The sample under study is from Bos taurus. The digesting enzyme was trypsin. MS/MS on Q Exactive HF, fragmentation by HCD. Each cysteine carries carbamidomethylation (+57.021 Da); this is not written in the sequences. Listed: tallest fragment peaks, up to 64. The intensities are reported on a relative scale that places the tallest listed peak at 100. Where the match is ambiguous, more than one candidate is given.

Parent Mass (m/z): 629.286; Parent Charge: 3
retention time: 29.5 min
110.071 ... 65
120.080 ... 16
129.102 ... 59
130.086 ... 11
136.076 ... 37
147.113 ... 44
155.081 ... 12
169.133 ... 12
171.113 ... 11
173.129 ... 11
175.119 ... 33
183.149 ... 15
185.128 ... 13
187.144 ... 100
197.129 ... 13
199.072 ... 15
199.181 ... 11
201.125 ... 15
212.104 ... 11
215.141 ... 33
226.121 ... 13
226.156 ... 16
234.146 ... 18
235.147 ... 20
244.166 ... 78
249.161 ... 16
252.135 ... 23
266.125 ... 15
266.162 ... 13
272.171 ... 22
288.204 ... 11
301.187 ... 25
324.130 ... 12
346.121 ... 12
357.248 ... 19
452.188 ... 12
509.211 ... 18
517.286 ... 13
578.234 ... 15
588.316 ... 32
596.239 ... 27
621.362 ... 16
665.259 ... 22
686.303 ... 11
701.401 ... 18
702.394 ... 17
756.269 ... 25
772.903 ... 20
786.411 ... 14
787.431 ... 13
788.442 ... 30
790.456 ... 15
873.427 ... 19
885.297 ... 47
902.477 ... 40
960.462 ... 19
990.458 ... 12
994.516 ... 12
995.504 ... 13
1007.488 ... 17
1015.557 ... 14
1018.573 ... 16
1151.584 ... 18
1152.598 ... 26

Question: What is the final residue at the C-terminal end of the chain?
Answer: Lysine, written K.

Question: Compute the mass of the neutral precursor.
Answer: Computed: 1884.836 Da. Method: (m/z − 1.00728) × 3.

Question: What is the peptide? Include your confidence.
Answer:
1. HQDAGSCEVNSLACLPK: 99%

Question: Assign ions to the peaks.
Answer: 110.071: immonium H; 129.102: y1-H2O; 130.086: y1-NH3; 147.113: y1; 226.156: y2-H2O; 244.166: y2; 266.125: b2; 357.248: y3; 452.188: b4; 509.211: b5; 517.286: y4; 578.234: b6-H2O; 588.316: y5; 596.239: b6; 701.401: y6; 756.269: b7; 788.442: y7; 902.477: y8